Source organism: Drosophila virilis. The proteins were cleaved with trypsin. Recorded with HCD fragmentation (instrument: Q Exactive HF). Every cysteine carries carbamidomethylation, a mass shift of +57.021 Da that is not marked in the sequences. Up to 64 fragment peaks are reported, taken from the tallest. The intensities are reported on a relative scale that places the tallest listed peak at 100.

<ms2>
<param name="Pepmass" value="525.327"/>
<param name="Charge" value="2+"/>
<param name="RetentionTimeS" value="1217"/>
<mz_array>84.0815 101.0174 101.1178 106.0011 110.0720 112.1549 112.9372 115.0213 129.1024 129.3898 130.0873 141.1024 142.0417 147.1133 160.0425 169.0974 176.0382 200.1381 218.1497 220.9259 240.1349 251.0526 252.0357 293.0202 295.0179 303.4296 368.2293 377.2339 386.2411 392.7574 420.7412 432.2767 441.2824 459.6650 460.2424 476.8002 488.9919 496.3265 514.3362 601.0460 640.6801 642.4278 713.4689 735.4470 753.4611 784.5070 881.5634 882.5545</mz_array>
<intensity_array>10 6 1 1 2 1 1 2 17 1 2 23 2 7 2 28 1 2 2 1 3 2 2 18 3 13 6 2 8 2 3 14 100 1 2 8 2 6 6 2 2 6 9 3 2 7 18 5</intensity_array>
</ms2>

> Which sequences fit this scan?
PAPAAKKPAAK
ID confidence: 0.99

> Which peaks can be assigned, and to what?
147.1133 y1, 218.1497 y2, 386.2411 y4, 514.3362 y5, 642.4278 y6, 713.4689 y7, 784.5070 y8, 392.7574 y8^2, 881.5634 y9, 441.2824 y9^2, 476.8002 y10^2, 169.0974 b2, 129.1024 y1-H2O, 130.0873 y1-NH3, 200.1381 y2-H2O, 368.2293 y4-H2O, 141.1024 a2, 240.1349 internal APA, 496.3265 internal PAAKK, 84.0815 Imm-K-NH3

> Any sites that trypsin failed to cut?
Yes, 1; the enzyme did not cut after K6.

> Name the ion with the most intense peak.
m/z 441.2824 is assigned as y9^2, that is, the last 9 residues (PAAKKPAAK), charge 2+.